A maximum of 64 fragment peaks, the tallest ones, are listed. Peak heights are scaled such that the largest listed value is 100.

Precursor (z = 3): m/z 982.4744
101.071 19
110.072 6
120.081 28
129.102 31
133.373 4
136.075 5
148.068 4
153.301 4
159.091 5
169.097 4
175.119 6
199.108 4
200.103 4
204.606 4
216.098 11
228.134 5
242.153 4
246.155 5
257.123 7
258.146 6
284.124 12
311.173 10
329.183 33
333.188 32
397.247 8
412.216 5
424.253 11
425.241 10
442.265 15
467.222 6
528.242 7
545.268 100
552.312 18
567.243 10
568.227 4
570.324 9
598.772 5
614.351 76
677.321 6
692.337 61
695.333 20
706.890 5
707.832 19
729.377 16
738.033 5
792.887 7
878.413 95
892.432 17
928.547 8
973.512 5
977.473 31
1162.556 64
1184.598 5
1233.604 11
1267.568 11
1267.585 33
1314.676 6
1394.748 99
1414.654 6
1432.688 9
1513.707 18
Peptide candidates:
* KPADPADPTSSEAFVAQAGQVWFPDSAR - 0.99
PTMs: none
Bond coverage: 16 of 27
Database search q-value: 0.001
Source protein: Acetyl-CoA carboxylase, putative (Tb08.10K10.720, Q57YR7)
Cleavage: one end was not made by the enzyme
Order not fixed by the main ion series: K1-D4, P5-D7, P8-E12, G19-Q20, P24-D25
Explained peaks: 545.27 = y5+ | 878.41 = y7+ | 1162.56 = y10+ | 692.34 = y6+ | 1267.59 = b13+ | 333.19 = y3+ | 977.47 = y8+ | 120.08 = imm. F | 695.33 = b7+ | 707.83 = b14++ | 101.07 = imm. Q | 1513.71 = b15+ | 892.43 = b18++ | 284.12 = internal-PAD | 1233.60 = y11+ | 216.10 = y4-NH3++ | 567.24 = internal-PADPAD | 1432.69 = y13+ | 257.12 = internal-QAG | 792.89 = b16++ | 528.24 = y5-NH3+ | 175.12 = y1+ | 677.32 = b7-H2O+ | 1414.65 = b14+ | 598.77 = b12++ | 228.13 = internal-QV | 159.09 = imm. W | 246.16 = y2+ | 412.22 = b4+ | 199.11 = internal-PT | 200.10 = internal-AQ | 169.10 = internal-PA

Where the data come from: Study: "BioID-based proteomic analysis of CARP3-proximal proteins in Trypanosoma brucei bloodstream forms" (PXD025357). Sample organism: Trypanosoma brucei. Conditions of this sample: material: cells; time: bloodstream form. Peptides were produced with trypsin as the protease. MS instrument: Q Exactive. Peaks come from MaxQuant's processed lists, in which most multiply charged fragments are given as 1+.